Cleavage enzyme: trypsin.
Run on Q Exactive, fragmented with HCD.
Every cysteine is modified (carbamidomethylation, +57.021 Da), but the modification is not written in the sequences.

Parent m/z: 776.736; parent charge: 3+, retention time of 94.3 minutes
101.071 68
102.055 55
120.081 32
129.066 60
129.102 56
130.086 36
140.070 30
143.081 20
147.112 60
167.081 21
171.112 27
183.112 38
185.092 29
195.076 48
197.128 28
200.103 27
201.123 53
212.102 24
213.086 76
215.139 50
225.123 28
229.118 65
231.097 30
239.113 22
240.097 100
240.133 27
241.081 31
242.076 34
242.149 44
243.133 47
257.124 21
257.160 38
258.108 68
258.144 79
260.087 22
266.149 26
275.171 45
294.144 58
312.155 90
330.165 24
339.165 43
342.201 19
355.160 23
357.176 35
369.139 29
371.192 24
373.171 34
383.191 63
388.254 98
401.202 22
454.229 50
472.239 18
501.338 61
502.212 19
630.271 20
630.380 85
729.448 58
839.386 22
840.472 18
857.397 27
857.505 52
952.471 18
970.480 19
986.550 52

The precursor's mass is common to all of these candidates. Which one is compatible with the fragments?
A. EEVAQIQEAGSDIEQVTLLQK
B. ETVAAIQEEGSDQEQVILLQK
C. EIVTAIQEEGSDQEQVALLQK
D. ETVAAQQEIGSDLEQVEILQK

The peptide is ETVAAQQEIGSDLEQVEILQK (D). Matched ions (b and y): 4 for A, 8 for B, 6 for C and 14 for D.

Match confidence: 99%
Peak annotations: 101.071 (Q immonium), 102.055 (a1), 129.102 (y1-H2O), 130.086 (y1-NH3), 143.081 (AA internal), 147.112 (y1), 171.112 (VA internal), 183.112 (TV-H2O internal), 200.103 (AQ internal), 201.123 (TV internal), 213.086 (b2-H2O), 215.139 (EI-CO internal), 225.123 (EI-H2O internal), 229.118 (DL internal), 231.097 (b2), 240.097 (QE-H2O internal), 242.076 (GSD-H2O internal), 242.149 (LQ internal), 243.133 (EI internal), 257.124 (QQ internal), 257.160 (y2-H2O), 258.108 (QE internal), 258.144 (y2-NH3), 260.087 (GSD internal), 275.171 (y2), 312.155 (b3-H2O), 330.165 (b3), 339.165 (EQV-H2O internal), 342.201 (VEI internal), 357.176 (EQV internal), 371.192 (QEI internal), 373.171 (IGSD internal), 383.191 (b4-H2O), 388.254 (y3), 401.202 (b4), 454.229 (b5-H2O), 472.239 (b5), 501.338 (y4), 630.380 (y5), 729.448 (y6), 839.386 (b8-H2O), 857.397 (b8), 857.505 (y7), 952.471 (b9-H2O), 970.480 (b9), 986.550 (y8)